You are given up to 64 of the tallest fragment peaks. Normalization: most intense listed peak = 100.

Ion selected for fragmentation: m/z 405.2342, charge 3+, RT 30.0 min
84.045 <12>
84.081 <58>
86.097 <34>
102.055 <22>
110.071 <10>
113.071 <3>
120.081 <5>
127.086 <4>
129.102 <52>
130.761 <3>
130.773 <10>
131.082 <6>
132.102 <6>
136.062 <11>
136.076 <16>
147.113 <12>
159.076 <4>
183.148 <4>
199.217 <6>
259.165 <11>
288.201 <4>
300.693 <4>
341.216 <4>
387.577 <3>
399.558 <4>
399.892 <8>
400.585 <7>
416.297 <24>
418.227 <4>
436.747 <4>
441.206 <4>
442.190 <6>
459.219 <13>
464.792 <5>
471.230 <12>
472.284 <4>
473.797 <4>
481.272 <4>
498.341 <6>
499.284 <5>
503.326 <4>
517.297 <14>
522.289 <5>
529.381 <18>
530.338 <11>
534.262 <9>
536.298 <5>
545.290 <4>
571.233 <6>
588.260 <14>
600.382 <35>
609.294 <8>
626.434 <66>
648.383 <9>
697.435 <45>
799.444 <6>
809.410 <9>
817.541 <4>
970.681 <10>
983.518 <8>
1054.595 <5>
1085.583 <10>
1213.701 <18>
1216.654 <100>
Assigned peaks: 147.113 [y1+ +K], 416.297 [y3+ +LR], 529.381 [y4+ +L], 626.434 [y5+ +P], 1085.583 [y9+], 459.219 [b4+], 588.260 [b5+ +E], 129.102 [y1-H2O+], 441.206 [b4-H2O+], 442.190 [b4-NH3+], 571.233 [b5-NH3+], 399.558 [p-NH3+++], 84.045 [immonium E-H2O], 84.081 [immonium K-NH3], 86.097 [immonium L/I], 102.055 [immonium E]
Likeliest peptide: KSNEEPLLRK
Chance of being right: 0.99
Chemical formula: C52H92N16O17 | Calculated mass: 1212.6826 Da | Protein: Ribonucleoside-diphosphate reductase subunit M2 B (RRM2B, Q7LG56)

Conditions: Organism(s): Homo sapiens. No protease was used to prepare these peptides. Recorded on orbitrap.